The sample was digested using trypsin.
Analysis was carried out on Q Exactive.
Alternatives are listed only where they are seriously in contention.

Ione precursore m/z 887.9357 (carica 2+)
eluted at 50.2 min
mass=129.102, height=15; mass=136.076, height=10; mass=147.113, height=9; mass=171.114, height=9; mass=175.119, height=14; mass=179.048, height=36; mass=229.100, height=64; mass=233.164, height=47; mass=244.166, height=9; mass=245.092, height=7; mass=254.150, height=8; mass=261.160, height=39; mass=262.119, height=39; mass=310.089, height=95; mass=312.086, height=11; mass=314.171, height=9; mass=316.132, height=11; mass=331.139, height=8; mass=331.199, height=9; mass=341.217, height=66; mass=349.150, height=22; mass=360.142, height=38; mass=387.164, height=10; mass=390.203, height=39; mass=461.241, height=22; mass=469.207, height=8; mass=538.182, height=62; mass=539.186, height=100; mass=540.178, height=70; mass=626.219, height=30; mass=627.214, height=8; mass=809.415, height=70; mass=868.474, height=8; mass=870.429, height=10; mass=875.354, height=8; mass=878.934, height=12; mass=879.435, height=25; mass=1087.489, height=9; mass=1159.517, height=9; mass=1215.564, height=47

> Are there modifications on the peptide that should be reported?
Negative.

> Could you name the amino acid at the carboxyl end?
K, that is, lysine.

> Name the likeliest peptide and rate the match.
FIEAVGAYDPNQEPPK (prob. 99%)

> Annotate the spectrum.
129.102 = y1-H2O; 136.076 = Y immonium; 147.113 = y1; 233.164 = a2; 244.166 = y2; 261.160 = b2; 314.171 = internal IEA; 341.217 = y3; 390.203 = b3; 461.241 = b4; 469.207 = internal PNQE; 809.415 = y7; 878.934 = p-H2O²⁺; 879.435 = p-NH3²⁺; 1087.489 = y9; 1215.564 = y11

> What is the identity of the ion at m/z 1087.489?
The ion y9 gives the peak at m/z 1087.489; it corresponds to the last 9 residues (YDPNQEPPK), charge 1+.

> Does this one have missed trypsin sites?
No site was missed.

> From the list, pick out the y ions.
y1, y2, y3, y7, y9 and y11.

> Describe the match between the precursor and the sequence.
By calculation the m/z is 887.9360, which means an error of -0.3 ppm.